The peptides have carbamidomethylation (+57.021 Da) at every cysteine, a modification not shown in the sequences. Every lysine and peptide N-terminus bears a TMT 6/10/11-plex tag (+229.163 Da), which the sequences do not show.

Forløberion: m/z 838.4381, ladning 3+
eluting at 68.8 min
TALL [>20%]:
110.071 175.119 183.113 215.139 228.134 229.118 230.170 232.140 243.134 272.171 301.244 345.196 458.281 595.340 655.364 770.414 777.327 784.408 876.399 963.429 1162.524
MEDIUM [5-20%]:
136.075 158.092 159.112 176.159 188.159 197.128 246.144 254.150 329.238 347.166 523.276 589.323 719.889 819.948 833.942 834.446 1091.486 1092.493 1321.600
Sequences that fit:
1. VEHQNKDEEVQGETSVQV (prob. 0.90)
Mods: only the fixed ones
Elemental formula: C100[13C]8H175N27[15N]2O39
Calculated monoisotopic mass: 2512.2811 Da
Precursor error: +4.5 ppm
Share of listed intensity explained: 40%
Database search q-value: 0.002
From protein: Sodium/hydrogen exchanger 9B2 (SLC9B2, Q86UD5)
Protein's organism: Homo sapiens
Measured neutral mass: 2512.292 Da
Order taken from the database: Q4-D7, Q11-V16, Q17-V18
Annotated peaks:
246.144: y2
329.238: b1
458.281: b2
595.340: b3
655.364: b7++
719.889: b8++
784.408: b9++
833.942: b10++
228.134: y2-H2O
229.118: y2-NH3
301.244: a1
110.071: Imm-H
230.170: cleaved tag
834.446: b10++ M+1

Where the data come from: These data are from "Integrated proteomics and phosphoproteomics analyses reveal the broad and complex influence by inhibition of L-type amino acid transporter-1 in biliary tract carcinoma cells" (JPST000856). Material from Homo sapiens was analysed. The sample: strain: KKU-100; material: biliary tract cancer cells; extract: whole proteome. Cleavage enzyme: trypsin. Data were collected on Q Exactive.